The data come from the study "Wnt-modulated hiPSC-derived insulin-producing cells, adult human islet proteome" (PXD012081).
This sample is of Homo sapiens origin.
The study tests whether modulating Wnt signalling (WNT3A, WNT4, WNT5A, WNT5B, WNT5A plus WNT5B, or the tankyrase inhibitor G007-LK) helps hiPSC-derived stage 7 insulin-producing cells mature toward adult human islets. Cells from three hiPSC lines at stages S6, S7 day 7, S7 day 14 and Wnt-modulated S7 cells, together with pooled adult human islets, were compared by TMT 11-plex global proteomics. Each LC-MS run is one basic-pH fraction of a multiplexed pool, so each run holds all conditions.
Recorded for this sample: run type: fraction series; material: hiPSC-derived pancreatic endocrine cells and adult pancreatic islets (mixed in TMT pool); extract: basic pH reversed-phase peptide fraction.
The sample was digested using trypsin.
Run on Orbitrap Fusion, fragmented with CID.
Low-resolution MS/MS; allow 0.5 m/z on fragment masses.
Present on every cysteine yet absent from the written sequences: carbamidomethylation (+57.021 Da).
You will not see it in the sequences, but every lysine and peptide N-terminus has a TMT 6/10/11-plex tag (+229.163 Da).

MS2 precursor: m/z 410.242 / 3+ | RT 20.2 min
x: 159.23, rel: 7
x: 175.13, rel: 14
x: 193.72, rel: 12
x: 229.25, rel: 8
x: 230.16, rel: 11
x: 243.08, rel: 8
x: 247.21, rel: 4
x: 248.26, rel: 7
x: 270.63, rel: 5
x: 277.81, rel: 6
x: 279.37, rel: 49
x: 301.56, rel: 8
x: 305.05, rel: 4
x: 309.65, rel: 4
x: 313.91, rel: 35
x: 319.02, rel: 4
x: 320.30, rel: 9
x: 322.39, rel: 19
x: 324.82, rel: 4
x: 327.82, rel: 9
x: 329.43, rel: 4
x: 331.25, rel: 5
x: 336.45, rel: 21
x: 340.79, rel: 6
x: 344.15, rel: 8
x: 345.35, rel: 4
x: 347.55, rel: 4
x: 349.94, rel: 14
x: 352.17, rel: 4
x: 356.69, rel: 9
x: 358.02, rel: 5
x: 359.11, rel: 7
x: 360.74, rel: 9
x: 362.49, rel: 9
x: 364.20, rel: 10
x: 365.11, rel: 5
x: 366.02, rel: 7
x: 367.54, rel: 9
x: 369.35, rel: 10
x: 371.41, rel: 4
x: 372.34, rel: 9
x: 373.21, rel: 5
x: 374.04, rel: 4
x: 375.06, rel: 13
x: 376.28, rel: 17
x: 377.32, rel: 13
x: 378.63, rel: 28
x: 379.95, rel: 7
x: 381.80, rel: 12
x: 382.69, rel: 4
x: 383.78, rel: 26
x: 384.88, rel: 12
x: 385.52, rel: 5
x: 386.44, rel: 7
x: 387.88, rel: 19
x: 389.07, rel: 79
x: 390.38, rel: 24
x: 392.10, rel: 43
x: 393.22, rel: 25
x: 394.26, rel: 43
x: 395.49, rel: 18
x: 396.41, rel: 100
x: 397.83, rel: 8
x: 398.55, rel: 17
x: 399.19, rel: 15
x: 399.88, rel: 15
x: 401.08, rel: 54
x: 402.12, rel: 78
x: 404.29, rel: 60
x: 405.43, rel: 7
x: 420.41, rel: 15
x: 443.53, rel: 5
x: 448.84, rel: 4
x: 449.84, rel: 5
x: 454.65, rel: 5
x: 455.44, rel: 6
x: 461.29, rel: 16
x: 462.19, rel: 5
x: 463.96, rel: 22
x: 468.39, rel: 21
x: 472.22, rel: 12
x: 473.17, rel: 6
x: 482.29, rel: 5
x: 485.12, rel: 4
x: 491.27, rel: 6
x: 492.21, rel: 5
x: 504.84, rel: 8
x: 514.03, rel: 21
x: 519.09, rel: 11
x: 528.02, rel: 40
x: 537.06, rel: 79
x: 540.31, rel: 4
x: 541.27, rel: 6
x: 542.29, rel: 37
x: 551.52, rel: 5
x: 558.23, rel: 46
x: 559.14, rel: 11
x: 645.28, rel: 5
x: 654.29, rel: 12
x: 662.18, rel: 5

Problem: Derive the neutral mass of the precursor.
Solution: Neutral mass: 1227.704 Da; formula: (m/z − 1.00728) × 3.

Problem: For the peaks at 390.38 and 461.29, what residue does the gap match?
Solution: They sit 70.91 apart, and that matches alanine (A) (residue mass 71.04).

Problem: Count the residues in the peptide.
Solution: Length: 8 residues.

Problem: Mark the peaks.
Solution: 175.13 -> y1 +R | 390.38 -> y3 +SQ | 461.29 -> y4 +A | 558.23 -> y5 +P | 193.72 -> b1++ +R | 336.45 -> b3++ +VW | 420.41 -> b5++ +PA | 463.96 -> b6++ +S | 528.02 -> b7++ +Q | 404.29 -> parent-H2O+++ | 462.19 -> y4 M+1 | 559.14 -> y5 M+1

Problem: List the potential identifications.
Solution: RVWPASQR
Confidence in the match: very high, 99%

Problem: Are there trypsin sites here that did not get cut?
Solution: 1 (after R1).

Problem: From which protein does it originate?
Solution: Ceramide transfer protein (CERT1, Q9Y5P4), residues 497 to 504.

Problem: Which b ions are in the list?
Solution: b1, b3, b5, b6 and b7.

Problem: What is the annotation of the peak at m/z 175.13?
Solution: At m/z 175.13: y1, corresponding to the last residue (R), charge 1+.